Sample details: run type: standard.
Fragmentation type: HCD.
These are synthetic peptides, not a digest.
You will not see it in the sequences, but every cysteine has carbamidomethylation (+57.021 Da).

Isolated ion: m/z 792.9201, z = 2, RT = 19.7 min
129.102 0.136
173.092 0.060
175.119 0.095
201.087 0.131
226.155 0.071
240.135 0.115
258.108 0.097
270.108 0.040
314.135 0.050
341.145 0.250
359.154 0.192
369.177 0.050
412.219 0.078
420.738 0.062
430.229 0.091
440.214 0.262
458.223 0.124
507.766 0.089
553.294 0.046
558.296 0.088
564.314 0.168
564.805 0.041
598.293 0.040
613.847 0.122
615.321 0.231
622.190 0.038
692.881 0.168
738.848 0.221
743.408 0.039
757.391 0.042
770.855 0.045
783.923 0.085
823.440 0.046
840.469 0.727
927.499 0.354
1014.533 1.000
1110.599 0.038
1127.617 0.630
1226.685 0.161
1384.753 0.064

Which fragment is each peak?
175.119 → y(1) +R
558.296 → y(5)
615.321 → y(6) +G
743.408 → y(7) +K
840.469 → y(8) +P
420.738 → y(8)++
927.499 → y(9) +S
1014.533 → y(10) +S
507.766 → y(10)++
1127.617 → y(11) +I
564.314 → y(11)++
1226.685 → y(12) +V
613.847 → y(12)++
1384.753 → y(14) +GT
692.881 → y(14)++
201.087 → b(2) +AE
258.108 → b(3) +G
359.154 → b(4) +T
458.223 → b(5) +V
598.293 → y(6)-NH3
823.440 → y(8)-NH3
412.219 → y(8)-NH3++
1110.599 → y(11)-NH3
341.145 → b(4)-H2O
440.214 → b(5)-H2O
553.294 → b(6)-H2O
173.092 → a(2)
430.229 → a(5)
783.923 → precursor-H2O++
226.155 → internal PK

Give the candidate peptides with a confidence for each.
AEGTVISSPKGPSAQR (prob. 99%)